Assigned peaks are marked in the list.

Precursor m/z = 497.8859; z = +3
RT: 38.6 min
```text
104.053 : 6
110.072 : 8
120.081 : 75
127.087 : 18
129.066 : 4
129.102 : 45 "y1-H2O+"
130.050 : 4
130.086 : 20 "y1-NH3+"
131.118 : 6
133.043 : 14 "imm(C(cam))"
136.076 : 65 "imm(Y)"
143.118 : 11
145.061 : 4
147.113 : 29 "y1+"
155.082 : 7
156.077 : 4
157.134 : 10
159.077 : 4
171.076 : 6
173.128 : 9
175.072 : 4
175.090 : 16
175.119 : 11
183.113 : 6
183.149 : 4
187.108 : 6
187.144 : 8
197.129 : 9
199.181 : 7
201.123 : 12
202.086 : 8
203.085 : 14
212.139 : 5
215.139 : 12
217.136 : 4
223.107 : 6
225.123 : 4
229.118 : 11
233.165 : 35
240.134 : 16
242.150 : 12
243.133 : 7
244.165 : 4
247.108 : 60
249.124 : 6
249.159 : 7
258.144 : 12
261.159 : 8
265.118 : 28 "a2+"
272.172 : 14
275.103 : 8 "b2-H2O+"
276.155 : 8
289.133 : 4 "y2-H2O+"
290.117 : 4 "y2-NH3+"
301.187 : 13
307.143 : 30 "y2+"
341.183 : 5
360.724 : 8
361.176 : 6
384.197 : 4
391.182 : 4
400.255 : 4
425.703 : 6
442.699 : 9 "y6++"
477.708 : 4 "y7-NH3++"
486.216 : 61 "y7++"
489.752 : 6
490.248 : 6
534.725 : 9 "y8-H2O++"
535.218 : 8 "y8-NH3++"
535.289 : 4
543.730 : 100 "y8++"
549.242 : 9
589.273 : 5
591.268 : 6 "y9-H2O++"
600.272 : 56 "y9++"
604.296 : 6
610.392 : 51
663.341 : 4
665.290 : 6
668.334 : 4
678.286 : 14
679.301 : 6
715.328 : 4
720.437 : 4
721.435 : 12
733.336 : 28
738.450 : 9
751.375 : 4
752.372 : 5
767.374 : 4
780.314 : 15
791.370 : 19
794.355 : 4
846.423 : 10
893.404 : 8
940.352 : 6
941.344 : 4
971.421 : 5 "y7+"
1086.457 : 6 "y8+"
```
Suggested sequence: EYLDSYREEC(cam)K
Confidence: confident
Share of listed intensity explained: 39%
Cleavages seen: 6 of 10
Protein's organism: Giardia intestinalis
Order taken from the database: E1-Y2, Y6-E9
Probably mixed in: FLENVDEK (2+, m/z 497.25): 261.159 b2+; 276.155 y2+; 391.182 y3+; 490.248 y4+; 604.296 y5+; 733.336 y6+; 846.423 y7+

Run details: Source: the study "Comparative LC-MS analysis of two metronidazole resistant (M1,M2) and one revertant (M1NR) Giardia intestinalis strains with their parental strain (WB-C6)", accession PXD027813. The biological material was derived from Giardia lamblia ATCC 50803. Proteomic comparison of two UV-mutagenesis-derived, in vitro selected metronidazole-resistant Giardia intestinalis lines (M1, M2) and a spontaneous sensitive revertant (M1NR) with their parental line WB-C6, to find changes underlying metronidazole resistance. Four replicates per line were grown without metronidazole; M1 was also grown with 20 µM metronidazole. Conditions of this sample: material: trophozoite cells; medium: TYI-S-33; strain: WB-C6; genotype: parental, metronidazole sensitive. Proteins were digested with trypsin. Instrument = Q Exactive Plus; fragmentation = HCD.